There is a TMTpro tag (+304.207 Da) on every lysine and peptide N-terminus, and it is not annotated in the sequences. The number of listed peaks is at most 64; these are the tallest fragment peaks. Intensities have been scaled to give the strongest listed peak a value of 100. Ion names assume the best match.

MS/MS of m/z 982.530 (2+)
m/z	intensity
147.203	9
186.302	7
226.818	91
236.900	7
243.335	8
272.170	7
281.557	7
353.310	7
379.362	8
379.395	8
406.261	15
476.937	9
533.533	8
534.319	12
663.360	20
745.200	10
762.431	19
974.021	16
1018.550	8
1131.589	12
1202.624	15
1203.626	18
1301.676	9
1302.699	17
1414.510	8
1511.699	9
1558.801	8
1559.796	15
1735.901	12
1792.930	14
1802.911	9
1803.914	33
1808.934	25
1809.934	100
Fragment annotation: [(272.170, "y2 +PR"), (1131.589, "y11"), (1202.624, "y12 +A"), (1558.801, "y15 +QEV"), (406.261, "b1 +T"), (534.319, "b2 +Q"), (663.360, "b3 +E"), (762.431, "b4 +V"), (1018.550, "b7 +ANA"), (974.021, "precursor-17(2+)"), (1203.626, "y12 iso1"), (1559.796, "y15 iso1")]
Candidates, best first:
  TQEVANAASQVAAFPR - 90%
Bond coverage: 7 of 15
Stretches of unproven order: N6-A7, A8-F14, P15-R16

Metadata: Digestion: trypsin. Measurements were performed with Orbitrap Fusion Lumos as the instrument.